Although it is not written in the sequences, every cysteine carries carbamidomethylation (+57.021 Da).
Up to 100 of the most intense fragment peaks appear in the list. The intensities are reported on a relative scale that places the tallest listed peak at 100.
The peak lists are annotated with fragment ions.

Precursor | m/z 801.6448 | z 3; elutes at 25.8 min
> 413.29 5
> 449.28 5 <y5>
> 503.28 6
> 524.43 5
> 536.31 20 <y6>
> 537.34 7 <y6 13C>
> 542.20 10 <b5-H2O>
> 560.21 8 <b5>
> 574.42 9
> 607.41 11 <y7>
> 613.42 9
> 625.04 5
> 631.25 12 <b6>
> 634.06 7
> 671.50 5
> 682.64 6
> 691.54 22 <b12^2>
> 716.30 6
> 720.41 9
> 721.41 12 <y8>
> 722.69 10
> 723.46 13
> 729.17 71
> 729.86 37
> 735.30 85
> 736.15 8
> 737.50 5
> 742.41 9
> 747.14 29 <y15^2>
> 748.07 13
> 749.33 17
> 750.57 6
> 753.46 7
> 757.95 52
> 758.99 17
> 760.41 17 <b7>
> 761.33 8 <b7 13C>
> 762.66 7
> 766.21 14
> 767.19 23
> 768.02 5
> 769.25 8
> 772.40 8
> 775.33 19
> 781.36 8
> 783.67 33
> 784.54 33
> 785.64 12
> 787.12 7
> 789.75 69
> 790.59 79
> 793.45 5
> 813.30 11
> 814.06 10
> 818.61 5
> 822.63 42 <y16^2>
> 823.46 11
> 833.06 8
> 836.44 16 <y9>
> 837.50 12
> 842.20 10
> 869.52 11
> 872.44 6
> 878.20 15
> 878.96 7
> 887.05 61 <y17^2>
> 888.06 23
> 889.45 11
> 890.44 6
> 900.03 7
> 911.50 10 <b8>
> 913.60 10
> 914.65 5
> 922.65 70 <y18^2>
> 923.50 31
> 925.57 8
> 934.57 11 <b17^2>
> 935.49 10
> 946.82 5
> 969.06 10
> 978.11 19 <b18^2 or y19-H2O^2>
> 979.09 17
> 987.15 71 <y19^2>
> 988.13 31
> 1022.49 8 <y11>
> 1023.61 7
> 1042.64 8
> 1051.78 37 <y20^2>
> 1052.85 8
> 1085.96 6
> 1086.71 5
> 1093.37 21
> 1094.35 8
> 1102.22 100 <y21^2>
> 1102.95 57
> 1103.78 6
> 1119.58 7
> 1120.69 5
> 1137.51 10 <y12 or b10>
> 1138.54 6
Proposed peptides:
* AETEEAEEPEEDGEDNASGSASK with a sodium ion in place of a proton (+21.982 Da) (unlocalised) [90%]
Protein: Microtubule-associated protein 1B (Map1b, P14873) | Position in protein: 943-965 | Protein's organism: Mus musculus | Measured neutral mass: 2401.913 Da

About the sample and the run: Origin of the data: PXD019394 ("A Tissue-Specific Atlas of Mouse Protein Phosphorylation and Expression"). The sample analysed here came from Mus musculus. Sample details: run type: fraction series; material: brain; extract: whole proteome, in-gel tryptic digest; fraction: 1. The protein sample was treated with trypsin for digestion. MS/MS on LTQ Orbitrap, fragmentation by CID. Fragment m/z values are accurate only to about 0.5.